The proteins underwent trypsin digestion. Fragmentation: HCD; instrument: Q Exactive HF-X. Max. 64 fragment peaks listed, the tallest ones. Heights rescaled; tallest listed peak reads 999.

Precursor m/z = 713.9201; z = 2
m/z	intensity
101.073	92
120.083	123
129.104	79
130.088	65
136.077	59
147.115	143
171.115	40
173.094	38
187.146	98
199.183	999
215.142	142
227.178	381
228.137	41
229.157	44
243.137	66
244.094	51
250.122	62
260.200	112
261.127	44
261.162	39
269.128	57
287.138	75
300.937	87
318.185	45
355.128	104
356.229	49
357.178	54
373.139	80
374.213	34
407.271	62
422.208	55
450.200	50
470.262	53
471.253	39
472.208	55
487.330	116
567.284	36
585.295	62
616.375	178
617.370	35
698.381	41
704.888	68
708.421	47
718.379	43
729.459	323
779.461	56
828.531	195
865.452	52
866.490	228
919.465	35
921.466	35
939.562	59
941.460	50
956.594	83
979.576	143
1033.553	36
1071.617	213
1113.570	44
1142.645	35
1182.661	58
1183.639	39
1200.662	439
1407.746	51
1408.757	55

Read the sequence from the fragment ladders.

The precursor sits at m/z 713.9201 with charge 2+, so the neutral mass is 1425.826 Da.

y-ion series, C-terminus onward, starting at 19.018 (water plus a proton):
y1 147.115: +128.097 = K
y2 260.200: +113.085 = L/I
y4 487.330: +227.130 = tentatively A + R, or L/I + N, or Q + V, order unknown
y5 616.375: +129.045 = E
y6 729.459: +113.084 = L/I
y7 828.531: +99.072 = V
y8 956.594: +128.063 = Q
y9 1071.617: +115.023 = D
y10 1200.662: +129.045 = E
MH+ exceeds the last y ion by 226.17, corresponding to perhaps L/I + L/I

From a start of one proton (1.007), the b ions read from the N-terminal end:
b2 227.178: +226.171 = perhaps L/I + L/I
b4 471.253: +244.075 = tentatively D + E, or M(+15.99) + P, order unknown
b6 698.381: +227.128 = tentatively A + R, or L/I + N, or Q + V, order unknown

Putting the steps together: (226.171 Da)EDQVLE(227.130 Da)LK. This is not a full sequence. L = Leu or Ile.

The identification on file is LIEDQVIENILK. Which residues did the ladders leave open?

Gap 226.171 -> LI (226.168)
Gap 227.130 -> NI (227.127)
The whole peptide comes to 1425.808 Da, against 1425.826 measured.

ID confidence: 0.99
Fragment assignments:
- 101.07: immonium Q
- 129.10: y1-H2O+
- 130.09: y1-NH3+
- 147.12: y1+
- 199.18: a2+
- 215.14: internal IE-CO
- 227.18: b2+
- 228.14: internal QV
- 243.14: internal IE
- 244.09: internal DQ
- 260.20: y2+
- 355.13: internal EDQ-H2O
- 356.23: y6-H2O++
- 373.14: internal EDQ
- 471.25: b4+
- 472.21: internal EDQV
- 487.33: y4+
- 616.38: y5+
- 698.38: b6+
- 729.46: y6+
- 828.53: y7+
- 939.56: y8-NH3+
- 956.59: y8+
- 1071.62: y9+
- 1182.66: y10-H2O+
- 1183.64: y10-NH3+
- 1200.66: y10+
Probable co-eluting peptide: ATNYLSAGMIFLK, charge 2, m/z 714.89; its peaks: b2+ 173.09, b3+ 287.14, y3+ 407.27, y6+ 708.42, y7+ 779.46, y8+ 866.49, y9+ 979.58, y10+ 1142.65